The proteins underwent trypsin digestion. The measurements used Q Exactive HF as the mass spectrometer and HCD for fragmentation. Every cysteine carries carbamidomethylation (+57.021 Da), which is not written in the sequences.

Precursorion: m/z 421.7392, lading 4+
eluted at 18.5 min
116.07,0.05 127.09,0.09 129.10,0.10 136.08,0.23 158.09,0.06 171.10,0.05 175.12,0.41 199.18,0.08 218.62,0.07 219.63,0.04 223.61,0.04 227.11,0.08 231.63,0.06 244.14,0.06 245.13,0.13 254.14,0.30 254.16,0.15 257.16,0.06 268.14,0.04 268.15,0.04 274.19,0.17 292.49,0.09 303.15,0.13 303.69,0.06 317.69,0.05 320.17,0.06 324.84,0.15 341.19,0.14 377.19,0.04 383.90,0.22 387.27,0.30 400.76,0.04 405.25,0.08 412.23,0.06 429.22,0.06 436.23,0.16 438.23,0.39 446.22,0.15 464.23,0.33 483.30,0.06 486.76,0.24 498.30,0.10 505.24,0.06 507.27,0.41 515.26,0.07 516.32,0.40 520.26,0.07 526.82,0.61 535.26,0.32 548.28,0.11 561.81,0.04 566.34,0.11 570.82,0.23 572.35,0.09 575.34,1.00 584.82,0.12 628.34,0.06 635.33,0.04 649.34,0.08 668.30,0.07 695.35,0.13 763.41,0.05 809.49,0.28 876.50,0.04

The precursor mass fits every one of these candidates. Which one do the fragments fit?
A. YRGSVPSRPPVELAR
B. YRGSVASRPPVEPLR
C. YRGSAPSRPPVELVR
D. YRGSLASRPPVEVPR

The peptide is YRGSAPSRPPVELVR (C). Looking at matched b and y ions, we get 4 for A, 4 for B, 21 for C and 4 for D.

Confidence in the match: 0.99
What each peak is: [(136.08, "imm. Y"), (158.09, "y(1)-NH3"), (175.12, "y(1)"), (223.61, "b(4)-H2O++"), (244.14, "int. SR"), (257.16, "y(2)-NH3"), (268.14, "b(5)++"), (274.19, "y(2)"), (292.49, "b(8)+++"), (303.15, "b(2)-NH3"), (320.17, "b(2)"), (324.84, "b(9)+++"), (341.19, "int. PSR"), (377.19, "b(3)"), (383.90, "y(10)+++"), (387.27, "y(3)"), (405.25, "y(7)++"), (429.22, "b(8)-H2O++"), (436.23, "a(4)"), (438.23, "b(8)++"), (446.22, "b(4)-H2O"), (464.23, "b(4)"), (483.30, "y(8)++"), (486.76, "b(9)++"), (498.30, "y(4)-H2O"), (507.27, "a(5)"), (516.32, "y(4)"), (526.82, "y(9)++"), (535.26, "b(5)"), (566.34, "y(10)-H2O++"), (575.34, "y(10)++"), (584.82, "b(11)++"), (649.34, "b(12)++"), (809.49, "y(7)")]